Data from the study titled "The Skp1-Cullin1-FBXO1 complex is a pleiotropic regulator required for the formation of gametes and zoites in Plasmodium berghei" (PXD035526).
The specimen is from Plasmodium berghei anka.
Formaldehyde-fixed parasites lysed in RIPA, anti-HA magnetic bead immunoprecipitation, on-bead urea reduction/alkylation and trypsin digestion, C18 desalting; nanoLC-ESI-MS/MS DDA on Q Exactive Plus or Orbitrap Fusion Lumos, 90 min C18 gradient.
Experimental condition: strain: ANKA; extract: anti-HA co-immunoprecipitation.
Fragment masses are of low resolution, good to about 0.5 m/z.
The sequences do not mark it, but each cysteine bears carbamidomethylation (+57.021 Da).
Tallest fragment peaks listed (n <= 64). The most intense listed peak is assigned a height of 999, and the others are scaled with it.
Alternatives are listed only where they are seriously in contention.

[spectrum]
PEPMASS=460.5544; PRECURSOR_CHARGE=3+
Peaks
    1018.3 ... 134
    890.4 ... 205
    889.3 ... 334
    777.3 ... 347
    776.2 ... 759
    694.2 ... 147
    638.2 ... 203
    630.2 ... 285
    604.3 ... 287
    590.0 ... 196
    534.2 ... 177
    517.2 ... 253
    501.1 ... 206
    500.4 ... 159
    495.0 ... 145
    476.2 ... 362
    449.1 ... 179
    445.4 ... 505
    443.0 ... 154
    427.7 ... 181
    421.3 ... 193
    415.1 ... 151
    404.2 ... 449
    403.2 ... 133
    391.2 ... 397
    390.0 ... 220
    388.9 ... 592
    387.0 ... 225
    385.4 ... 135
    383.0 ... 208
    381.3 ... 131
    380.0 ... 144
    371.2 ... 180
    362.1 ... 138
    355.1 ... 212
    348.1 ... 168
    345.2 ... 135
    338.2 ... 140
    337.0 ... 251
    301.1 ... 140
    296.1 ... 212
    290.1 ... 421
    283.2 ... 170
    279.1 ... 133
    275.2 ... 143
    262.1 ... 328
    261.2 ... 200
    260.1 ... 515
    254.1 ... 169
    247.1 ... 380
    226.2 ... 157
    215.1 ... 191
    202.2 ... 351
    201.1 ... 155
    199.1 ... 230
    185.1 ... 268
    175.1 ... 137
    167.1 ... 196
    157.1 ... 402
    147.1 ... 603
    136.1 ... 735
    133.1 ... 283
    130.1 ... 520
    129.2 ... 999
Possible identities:
1) SNCEIGDKSEIK, almost certain, 99%
Molecular formula: C55H94N16O23S | Calculated monoisotopic mass: 1378.6398 Da | Mass error: +1.1 ppm | Measured neutral mass: 1378.641 Da
Peak labels: {"147.1": "y1", "185.1": "b2-NH3", "202.2": "b2", "260.1": "y2", "362.1": "b3", "371.2": "y3-H2O", "388.9": "y7++ or b7++", "445.4": "y8++", "476.2": "y4", "590.0": "y10++", "604.3": "y5 or b5", "776.2": "b7 or y7", "889.3": "y8", "890.4": "y8 isotope", "1018.3": "y9"}